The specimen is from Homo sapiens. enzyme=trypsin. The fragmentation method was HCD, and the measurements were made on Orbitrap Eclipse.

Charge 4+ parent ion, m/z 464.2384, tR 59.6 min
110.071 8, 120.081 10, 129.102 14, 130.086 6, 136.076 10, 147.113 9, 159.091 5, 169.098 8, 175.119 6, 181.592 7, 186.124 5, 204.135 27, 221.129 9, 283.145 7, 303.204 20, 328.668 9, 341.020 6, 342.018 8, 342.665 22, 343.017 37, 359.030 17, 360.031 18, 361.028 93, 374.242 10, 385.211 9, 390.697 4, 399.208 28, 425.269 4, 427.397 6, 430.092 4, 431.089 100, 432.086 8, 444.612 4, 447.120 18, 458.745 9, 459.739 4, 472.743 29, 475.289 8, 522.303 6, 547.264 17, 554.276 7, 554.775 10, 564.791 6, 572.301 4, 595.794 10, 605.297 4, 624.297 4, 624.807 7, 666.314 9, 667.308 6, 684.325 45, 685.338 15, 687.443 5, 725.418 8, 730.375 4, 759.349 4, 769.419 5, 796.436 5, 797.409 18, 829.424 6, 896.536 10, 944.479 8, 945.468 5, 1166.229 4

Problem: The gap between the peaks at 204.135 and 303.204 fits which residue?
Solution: The residue mass of valine (V) is 99.068, which matches the gap of 99.069.

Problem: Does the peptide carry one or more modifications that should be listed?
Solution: No modification to report.

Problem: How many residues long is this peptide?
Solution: 16 residues long.

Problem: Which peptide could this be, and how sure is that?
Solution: QRFDHIFYTGNTAVGK [0.99]

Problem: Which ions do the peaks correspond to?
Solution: imm H 110.07, imm F 120.08, y1-H2O+ 129.10, y1-NH3+ 130.09, imm Y 136.08, y1+ 147.11, y2-H2O+ 186.12, y2+ 204.14, y3+ 303.20, b5++ 342.67, y4+ 374.24, b6-NH3++ 390.70, b6++ 399.21, prec-H2O++++ 459.74, b7++ 472.74, y5+ 475.29, b4+ 547.26, b8++ 554.28, y6-NH3+ 572.30, b9-H2O++ 595.79, b10-H2O++ 624.30, b5-H2O+ 666.31, b5+ 684.33, y8-NH3+ 730.38, b6+ 797.41, b7+ 944.48

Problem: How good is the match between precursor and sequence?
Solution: The calculated m/z comes out at 464.2378, for an error of +1.3 ppm.

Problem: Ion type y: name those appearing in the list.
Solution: y1, y2, y3, y4 and y5.